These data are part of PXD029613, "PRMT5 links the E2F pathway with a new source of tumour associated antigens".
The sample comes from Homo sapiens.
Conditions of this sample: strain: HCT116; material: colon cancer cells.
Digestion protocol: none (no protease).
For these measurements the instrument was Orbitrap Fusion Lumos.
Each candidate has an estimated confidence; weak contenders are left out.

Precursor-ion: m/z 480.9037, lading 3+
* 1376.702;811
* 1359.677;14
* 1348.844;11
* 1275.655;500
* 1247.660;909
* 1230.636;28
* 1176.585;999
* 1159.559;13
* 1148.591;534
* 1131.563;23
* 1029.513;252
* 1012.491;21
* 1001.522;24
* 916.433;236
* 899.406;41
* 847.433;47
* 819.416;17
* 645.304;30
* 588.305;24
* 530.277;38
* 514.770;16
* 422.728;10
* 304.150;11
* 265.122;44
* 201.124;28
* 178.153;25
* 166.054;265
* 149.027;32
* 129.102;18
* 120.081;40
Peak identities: imm. F at 120.08 | y1 at 166.05 | y2-CH4SO at 201.12 | y2 at 265.12 | b4 at 530.28 | b5 at 645.30 | y7-CH4SO at 847.43 | b7-NH3 at 899.41 | b7 at 916.43 | a8 at 1001.52 | b8-NH3 at 1012.49 | b8 at 1029.51 | a9 at 1148.59 | b9-NH3 at 1159.56 | b9 at 1176.59 | a10 at 1247.66 | b10 at 1275.66
Peptide: RMLEDRDLFVM[Oxidation] (99%)
Modifications: oxidation on M11
Mass error: -0.6 ppm
Protein: Eukaryotic translation initiation factor 3 subunit A (EIF3A, Q14152)
Position in protein: 752-762
Neutral mass: 1439.689 Da